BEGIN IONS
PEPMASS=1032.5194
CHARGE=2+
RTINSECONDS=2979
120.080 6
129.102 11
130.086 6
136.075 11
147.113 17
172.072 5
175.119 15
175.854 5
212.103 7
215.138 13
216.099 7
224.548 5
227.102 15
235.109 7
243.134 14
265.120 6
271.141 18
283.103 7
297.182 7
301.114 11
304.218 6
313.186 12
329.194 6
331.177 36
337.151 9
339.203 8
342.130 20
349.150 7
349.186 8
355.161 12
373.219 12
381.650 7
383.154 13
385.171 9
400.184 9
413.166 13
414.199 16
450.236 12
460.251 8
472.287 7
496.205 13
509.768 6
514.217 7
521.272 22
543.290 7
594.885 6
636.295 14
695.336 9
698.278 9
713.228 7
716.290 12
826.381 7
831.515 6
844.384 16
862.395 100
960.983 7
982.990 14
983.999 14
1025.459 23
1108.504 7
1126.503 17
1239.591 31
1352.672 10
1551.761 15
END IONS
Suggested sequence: IENGVAQLLTYPEDATW[+15.9949]K (probable)
PTMs: oxidation on W17
Molecular formula: C93H142N22O31
Theoretical neutral mass: 2063.0211 Da
Bonds covered: 13 of 17
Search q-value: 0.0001
Order not shown by the fragments: I1-E2, N3-G4, A6-Q7, P12-E13
Interpreted peaks:
- 147.113: y1
- 349.186: y2
- 450.236: y3
- 521.272: y4
- 636.295: y5
- 862.395: y7
- 1025.459: y8
- 1126.503: y9
- 1239.591: y10
- 1352.672: y11
- 1551.761: y13
- 243.134: b2
- 414.199: b4
- 129.102: y1-H2O
- 130.086: y1-NH3
- 331.177: y2-H2O
- 844.384: y7-H2O
- 1108.504: y9-H2O
- 695.336: b7-NH3
- 215.138: a2
- 172.072: NG internal
- 227.102: PE internal
- 265.120: TY internal
- 271.141: NGV internal
- 283.103: ENG-H2O internal
- 301.114: ENG internal
- 313.186: AQL internal
- 342.130: PED internal
- 400.184: ENGV internal
- 413.166: PEDA internal
- 514.217: PEDAT internal
- 716.290: PEDATW[+15.9949] internal
- 136.075: imm(Y)

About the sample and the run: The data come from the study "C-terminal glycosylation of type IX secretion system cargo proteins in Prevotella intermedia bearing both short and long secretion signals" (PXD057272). Derived from Prevotella intermedia ATCC 25611 = DSM 20706. Anaerobic culture 24 h; membrane, vesicle and culture fluid fractions; partial TFMS deglycosylation; SDS-PAGE into 12 gel segments, in-gel trypsin digestion; nanoLC-MS/MS on Orbitrap Fusion Lumos with FAIMS (-25/-45 V), HCD and targeted CID. Experimental condition: strain: ATCC 25611; medium: brain-heart infusion and tryptic soy broth with hemin, vitamin K and cysteine; time: 24 h growth. The protein sample was treated with trypsin for digestion. Instrument of acquisition: Orbitrap Fusion Lumos.